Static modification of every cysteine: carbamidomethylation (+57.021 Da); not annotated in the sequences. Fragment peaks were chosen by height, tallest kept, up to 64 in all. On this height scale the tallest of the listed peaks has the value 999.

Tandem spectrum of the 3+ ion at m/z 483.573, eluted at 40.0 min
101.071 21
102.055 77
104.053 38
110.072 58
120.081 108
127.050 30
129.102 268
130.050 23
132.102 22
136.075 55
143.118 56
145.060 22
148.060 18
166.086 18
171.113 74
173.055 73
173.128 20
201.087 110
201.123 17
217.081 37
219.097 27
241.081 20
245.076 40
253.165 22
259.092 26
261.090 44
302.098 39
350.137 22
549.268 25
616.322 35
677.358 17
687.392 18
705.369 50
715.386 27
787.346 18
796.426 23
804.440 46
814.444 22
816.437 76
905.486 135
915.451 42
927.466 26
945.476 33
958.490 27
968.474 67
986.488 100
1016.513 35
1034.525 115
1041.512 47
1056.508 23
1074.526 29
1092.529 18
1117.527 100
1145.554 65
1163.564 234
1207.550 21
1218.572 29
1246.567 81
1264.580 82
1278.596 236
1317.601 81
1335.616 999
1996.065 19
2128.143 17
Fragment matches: 1335.616: y12 | 1278.596: y11 | 1163.564: y10 | 905.486: y8 | 1034.525: y9 | 201.087: y2-18 | 1317.601: y12-18 | 102.055: immonium E | 171.113: b2 | 173.055: int GD | 1145.554: y10-18 | 143.118: a2 | 705.369: y6 | 804.440: y7 | 261.090: int ME | 245.076: int DE | 302.098: int GDE | 104.053: immonium M | 217.081: int DE-28 | 1016.513: y9-18 | 219.097: y2 | 259.092: int EE | 549.268: y5 | 350.137: y3 | 145.060: int GD-28 | 173.128: int TV-28 | 241.081: int EE-18 | 201.123: int TV
Best match: LGDEETVRKAMEA [0.99]
Mods: none
Theoretical neutral mass: 1447.6977 Da
Explained intensity: 63%
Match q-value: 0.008
Neutral mass: 1447.697 Da
Order not fixed by the main ion series: K9-A10, E12-A13

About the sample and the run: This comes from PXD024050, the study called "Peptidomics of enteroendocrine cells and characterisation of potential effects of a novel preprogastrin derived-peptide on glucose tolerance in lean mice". The sample derives from Mus musculus. The analysis was done without digesting the sample with a protease. Spectra from Q Exactive.